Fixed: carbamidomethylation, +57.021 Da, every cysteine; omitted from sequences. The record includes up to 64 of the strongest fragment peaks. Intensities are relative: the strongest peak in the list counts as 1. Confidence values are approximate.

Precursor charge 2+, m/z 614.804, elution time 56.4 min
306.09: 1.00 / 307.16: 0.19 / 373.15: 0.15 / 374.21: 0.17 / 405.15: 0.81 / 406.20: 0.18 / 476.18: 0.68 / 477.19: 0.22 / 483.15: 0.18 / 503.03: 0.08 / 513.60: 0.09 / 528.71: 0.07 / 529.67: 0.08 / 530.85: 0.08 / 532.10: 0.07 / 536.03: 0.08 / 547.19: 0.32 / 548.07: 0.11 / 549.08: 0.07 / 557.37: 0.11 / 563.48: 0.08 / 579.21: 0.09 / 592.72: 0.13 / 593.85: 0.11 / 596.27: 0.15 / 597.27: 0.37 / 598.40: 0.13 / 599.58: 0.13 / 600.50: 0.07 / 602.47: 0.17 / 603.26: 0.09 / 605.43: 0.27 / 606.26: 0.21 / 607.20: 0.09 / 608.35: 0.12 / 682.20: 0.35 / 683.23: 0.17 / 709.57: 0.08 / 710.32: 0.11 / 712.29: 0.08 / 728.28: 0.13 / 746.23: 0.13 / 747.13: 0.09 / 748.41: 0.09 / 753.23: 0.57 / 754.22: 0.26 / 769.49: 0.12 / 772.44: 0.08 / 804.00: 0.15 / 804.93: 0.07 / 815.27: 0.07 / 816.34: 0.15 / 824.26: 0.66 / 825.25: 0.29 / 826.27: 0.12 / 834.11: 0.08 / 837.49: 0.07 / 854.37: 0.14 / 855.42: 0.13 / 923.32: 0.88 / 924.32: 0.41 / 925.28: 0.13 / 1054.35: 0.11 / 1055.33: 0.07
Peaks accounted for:
306.09  y2
923.32  b9
405.15  y3
476.18  y4
824.26  b8
753.23  b7
924.32  b9 isotope
682.20  b6
547.19  y5
825.25  b8 isotope
754.22  b7 isotope
477.19  y4 isotope
483.15  b4
406.20  y3 isotope
683.23  b6 isotope
746.23  y7
1054.35  b10
548.07  y5 isotope
1055.33  b10 isotope
Best hit: (-17.03)-QLEEQAAAVMR [high]
Modified residues: cyclisation to pyroglutamate on the N-terminus
Monoisotopic mass: 1227.5918 Da
Explained intensity: 58%
Neutral mass: 1227.593 Da

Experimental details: Digestion of the proteins employed trypsin. The fragmentation method was CID. Expect fragment mass errors of up to 0.5 m/z.